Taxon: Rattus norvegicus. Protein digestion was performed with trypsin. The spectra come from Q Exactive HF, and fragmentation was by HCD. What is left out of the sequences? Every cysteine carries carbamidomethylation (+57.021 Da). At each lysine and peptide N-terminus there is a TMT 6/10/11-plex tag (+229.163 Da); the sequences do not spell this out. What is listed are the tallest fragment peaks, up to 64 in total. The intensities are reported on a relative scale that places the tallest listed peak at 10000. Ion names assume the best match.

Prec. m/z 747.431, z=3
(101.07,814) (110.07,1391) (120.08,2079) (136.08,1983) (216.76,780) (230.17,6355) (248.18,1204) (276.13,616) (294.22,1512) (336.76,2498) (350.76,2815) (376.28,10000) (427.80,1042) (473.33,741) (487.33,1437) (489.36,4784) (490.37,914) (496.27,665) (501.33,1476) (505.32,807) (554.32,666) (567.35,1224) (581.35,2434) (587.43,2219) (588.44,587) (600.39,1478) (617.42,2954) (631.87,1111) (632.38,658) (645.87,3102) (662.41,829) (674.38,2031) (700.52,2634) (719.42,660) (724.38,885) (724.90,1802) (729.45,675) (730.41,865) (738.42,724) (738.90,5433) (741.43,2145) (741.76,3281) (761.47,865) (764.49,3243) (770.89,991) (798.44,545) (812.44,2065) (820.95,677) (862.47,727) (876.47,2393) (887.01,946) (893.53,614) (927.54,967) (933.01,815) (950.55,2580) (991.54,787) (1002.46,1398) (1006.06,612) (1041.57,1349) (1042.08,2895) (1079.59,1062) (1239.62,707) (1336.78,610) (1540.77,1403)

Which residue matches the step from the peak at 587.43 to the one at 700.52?
The gap amounts to 113.09; the matching residue is leucine or isoleucine (L/I) at residue mass 113.08.

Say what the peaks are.
376.28  y1+
230.17  intact tag
738.90  b9++
489.36  y2+
741.76  prec-NH3+++
764.49  y4+
645.87  b7++
617.42  y3+
350.76  b2++
700.52  b2+
950.55  y6+
581.35  b6++
876.47  b11++
587.43  b1+
741.43  prec-H2O+++
120.08  imm F
812.44  b10++
674.38  b8++
294.22  b1++
600.39  y3-NH3+
501.33  b5++
1540.77  y11+
1079.59  y7+
427.80  b4++
770.89  y11++
933.01  b12++
101.07  imm Q
1239.62  y8+
276.13  internal-FQ
893.53  y5+

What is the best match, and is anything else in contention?
KIPGFCEGEFQIK, probability 0.99

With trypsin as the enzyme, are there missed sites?
Total missed: 1 (after K1).

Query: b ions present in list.
b1, b2, b4, b5, b6, b7, b8, b9, b10, b11 and b12.

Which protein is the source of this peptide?
Serine incorporator 3 (Serinc3, Q5U2V2), residues 67 to 79.

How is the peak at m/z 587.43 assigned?
The annotation at m/z 587.43 is b1+, which stands for the first residue (K), charge 1+.